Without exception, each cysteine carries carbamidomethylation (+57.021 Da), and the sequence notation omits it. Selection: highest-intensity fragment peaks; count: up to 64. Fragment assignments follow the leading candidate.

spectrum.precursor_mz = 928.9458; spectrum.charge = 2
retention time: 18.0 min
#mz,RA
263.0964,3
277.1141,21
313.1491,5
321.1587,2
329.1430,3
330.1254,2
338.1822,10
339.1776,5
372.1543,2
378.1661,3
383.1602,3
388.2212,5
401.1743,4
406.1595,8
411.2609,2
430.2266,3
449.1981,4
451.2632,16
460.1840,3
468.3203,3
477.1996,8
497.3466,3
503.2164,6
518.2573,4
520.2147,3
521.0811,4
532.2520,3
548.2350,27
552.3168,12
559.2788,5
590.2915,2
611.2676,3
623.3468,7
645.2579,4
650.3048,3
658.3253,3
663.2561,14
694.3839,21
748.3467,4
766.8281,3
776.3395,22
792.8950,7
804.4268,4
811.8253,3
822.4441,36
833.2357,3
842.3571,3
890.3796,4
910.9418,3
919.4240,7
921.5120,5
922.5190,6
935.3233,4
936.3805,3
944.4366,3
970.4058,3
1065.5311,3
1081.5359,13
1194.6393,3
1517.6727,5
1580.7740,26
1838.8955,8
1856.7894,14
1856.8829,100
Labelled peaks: 338.1822 (y_2 +YR), 451.2632 (y_3 +I), 552.3168 (y_4 +T), 623.3468 (y_5 +A), 694.3839 (y_6 +A), 822.4441 (y_7 +Q), 921.5120 (y_8 +V), 1081.5359 (y_9 +C), 1194.6393 (y_10 +L), 1580.7740 (y_14), 277.1141 (b_2 +FE), 406.1595 (b_3 +E), 477.1996 (b_4 +A), 548.2350 (b_5 +A), 663.2561 (b_6 +D), 776.3395 (b_7 +L), 936.3805 (b_8 +C), 321.1587 (y_2-NH3), 804.4268 (y_7-H2O), 645.2579 (b_6-H2O), 378.1661 (a_3), 449.1981 (a_4), 748.3467 (a_7), 1856.8829 (precursor), 460.1840 (int(ADLC))
What it could be:
1) FEEAADLCVQAATIYR - firm, 99%
Modifications: only the fixed ones
Chemical formula: C81H125N21O27S
Bond coverage: 13 of 15
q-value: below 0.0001
Protein's organism: Saccharomyces cerevisiae
Precursor neutral mass: 1855.877 Da

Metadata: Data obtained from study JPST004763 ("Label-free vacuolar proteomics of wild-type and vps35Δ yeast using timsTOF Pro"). The sample comes from Saccharomyces cerevisiae. Recorded for this sample: strain: BY4741; material: isolated vacuoles; genotype: vps35 deletion; time: stationary phase. Enzyme used for proteolysis: trypsin. Note that the instrument was timsTOF Pro.